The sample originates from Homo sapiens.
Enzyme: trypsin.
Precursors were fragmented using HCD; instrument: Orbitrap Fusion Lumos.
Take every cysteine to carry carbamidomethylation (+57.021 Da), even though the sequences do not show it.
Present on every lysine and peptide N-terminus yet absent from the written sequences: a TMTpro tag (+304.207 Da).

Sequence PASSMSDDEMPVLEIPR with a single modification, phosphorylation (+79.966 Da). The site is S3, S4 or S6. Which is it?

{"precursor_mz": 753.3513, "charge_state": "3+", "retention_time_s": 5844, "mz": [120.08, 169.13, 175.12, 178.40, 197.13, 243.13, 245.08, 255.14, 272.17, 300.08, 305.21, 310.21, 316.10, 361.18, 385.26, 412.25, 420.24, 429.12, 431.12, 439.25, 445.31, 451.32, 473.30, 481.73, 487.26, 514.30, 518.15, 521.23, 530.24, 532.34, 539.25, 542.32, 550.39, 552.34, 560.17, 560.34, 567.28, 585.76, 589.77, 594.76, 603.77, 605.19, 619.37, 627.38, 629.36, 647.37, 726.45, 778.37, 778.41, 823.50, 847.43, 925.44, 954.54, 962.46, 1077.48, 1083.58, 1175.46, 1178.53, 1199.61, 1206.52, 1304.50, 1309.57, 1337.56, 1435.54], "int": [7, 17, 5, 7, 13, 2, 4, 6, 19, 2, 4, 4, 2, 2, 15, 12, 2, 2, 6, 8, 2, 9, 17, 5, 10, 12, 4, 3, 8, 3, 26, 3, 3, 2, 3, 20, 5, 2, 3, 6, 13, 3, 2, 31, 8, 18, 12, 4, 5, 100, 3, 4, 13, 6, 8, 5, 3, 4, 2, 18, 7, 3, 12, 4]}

The modification is placed on S6, which gives PASSMS(+79.97)DDEMPVLEIPR. The ion evidence from b4 at 647.37 and b5 at 778.41 matches a modified S6 and not a modification on S4. S6 fits b3 at 560.34, b4 at 647.37 and b5 at 778.41; the alternative, S3, fails to.

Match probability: 0.99
Explained peaks: 175.12: y1 +R; 272.17: y2 +P; 385.26: y3 +I; 514.30: y4 +E; 627.38: y5 +L; 726.45: y6 +V; 823.50: y7 +P; 412.25: y7^2; 954.54: y8 +M; 1083.58: y9 +E; 473.30: b2 +PA; 560.34: b3 +S; 647.37: b4 +S; 778.41: b5 +M; 1175.46: b8 +S(+79.97)DD; 1304.50: b9 +E; 1435.54: b10 +M; 255.14: y2-17; 542.32: b3-18; 629.36: b4-18; 847.43: b6-98; 962.46: b7-98; 1077.48: b8-98; 1206.52: b9-98; 1337.56: b10-98; 445.31: a2; 532.34: a3; 619.37: a4; 169.13: internal PV-28; 197.13: internal PV; 243.13: internal LE; 245.08: internal DE; 310.21: internal PVL; 439.25: internal PVLE; 552.34: internal PVLEI; 305.21: cleaved tag